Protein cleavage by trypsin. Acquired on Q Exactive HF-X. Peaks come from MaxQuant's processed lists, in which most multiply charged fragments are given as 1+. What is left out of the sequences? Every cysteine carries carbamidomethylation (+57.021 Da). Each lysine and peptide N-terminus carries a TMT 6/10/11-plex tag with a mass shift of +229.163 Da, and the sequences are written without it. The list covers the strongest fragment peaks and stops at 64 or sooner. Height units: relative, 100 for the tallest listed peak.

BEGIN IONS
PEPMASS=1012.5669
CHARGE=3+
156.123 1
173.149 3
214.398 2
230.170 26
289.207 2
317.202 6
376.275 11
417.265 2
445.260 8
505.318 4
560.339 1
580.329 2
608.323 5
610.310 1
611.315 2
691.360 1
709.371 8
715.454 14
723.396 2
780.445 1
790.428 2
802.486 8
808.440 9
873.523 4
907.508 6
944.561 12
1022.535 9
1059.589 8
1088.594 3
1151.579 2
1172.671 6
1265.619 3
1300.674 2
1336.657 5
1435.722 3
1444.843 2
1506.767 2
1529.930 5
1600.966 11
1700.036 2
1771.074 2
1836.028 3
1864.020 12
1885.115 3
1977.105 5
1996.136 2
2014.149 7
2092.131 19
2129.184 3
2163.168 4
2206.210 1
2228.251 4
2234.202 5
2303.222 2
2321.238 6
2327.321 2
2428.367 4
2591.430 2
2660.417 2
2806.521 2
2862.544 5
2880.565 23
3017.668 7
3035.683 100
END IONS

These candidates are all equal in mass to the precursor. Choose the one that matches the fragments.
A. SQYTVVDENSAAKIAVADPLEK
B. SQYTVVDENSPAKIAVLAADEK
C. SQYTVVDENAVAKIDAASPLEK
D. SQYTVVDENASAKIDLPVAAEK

Pick C, SQYTVVDENAVAKIDAASPLEK. Matching the b and y ions to the spectrum gives 23 for A, 20 for B, 38 for C and 22 for D.

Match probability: 99%
Assigned peaks: 376.275 [y1]; 505.318 [y2]; 715.454 [y4]; 802.486 [y5]; 873.523 [y6]; 944.561 [y7]; 1059.589 [y8]; 1172.671 [y9]; 1529.930 [y10]; 1600.966 [y11]; 1700.036 [y12]; 1771.074 [y13]; 1885.115 [y14]; 2014.149 [y15]; 2129.184 [y16]; 2228.251 [y17]; 2327.321 [y18]; 2428.367 [y19]; 2591.430 [y20]; 317.202 [b1]; 445.260 [b2]; 608.323 [b3]; 709.371 [b4]; 808.440 [b5]; 907.508 [b6]; 1022.535 [b7]; 1151.579 [b8]; 1265.619 [b9]; 1336.657 [b10]; 1435.722 [b11]; 1506.767 [b12]; 1864.020 [b13]; 1977.105 [b14]; 2092.131 [b15]; 2163.168 [b16]; 2234.202 [b17]; 2321.238 [b18]; 2660.417 [b21]; 1996.136 [y15-H2O]; 691.360 [b4-H2O]; 790.428 [b5-H2O]; 2303.222 [b18-H2O]; 289.207 [a1]; 417.265 [a2]; 580.329 [a3]; 780.445 [a5]; 1836.028 [a13]; 2206.210 [a17]; 3035.683 [prec]; 230.170 [intact tag]